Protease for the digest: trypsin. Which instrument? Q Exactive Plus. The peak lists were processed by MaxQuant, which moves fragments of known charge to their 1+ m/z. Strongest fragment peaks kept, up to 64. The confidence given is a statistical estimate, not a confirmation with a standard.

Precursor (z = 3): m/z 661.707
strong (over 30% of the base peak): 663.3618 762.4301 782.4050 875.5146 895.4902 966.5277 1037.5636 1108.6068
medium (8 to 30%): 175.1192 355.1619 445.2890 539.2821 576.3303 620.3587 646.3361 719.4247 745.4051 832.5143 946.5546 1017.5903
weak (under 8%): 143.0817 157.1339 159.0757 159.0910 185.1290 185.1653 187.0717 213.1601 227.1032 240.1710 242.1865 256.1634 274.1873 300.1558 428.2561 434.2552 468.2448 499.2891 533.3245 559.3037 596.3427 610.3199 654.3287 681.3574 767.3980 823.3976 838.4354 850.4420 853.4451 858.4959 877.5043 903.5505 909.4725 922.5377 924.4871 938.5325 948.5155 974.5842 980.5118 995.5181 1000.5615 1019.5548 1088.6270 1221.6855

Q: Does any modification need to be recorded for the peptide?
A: Yes, the peptide bears carbamylation on K16.

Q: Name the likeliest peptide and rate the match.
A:
1. GELKPEQLAAALVSMK[Carbamyl]VR - 0.90

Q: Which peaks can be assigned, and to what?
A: y1 at 175.12; y2 at 274.19; y3 at 445.29; y4 at 576.33; y5 at 663.36; y6 at 762.43; y7 at 875.51; y8 at 946.55; y9 at 1017.59; y10 at 1088.63; b2 at 187.07; b3 at 300.16; b7 at 782.41; b8 at 895.49; b9 at 966.53; b10 at 1037.56; b11 at 1108.61; b12 at 1221.69; y4-NH3 at 559.30; y5-NH3 at 646.34; y6-NH3 at 745.41; y7-NH3 at 858.50; y9-NH3 at 1000.56; b9-H2O at 948.52; b10-H2O at 1019.55; a2 at 159.08; a9 at 938.53; int. AA at 143.08; int. LA-CO at 157.13; int. LA at 185.13; int. LV-CO at 185.17; int. LV at 213.16; int. PE at 227.10; int. LK at 242.19; int. PEQ at 355.16; int. PEQL at 468.24; int. PEQLA at 539.28; int. PEQLAA at 610.32

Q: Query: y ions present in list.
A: y1, y2, y3, y4, y5, y6, y7, y8, y9 and y10.

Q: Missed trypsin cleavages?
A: No.

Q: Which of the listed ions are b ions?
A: b2, b3, b7, b8, b9, b10, b11 and b12.

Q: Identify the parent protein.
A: Anthranilate phosphoribosyltransferase (trpD, A0A3R8Z0A7), residues 228 to 245.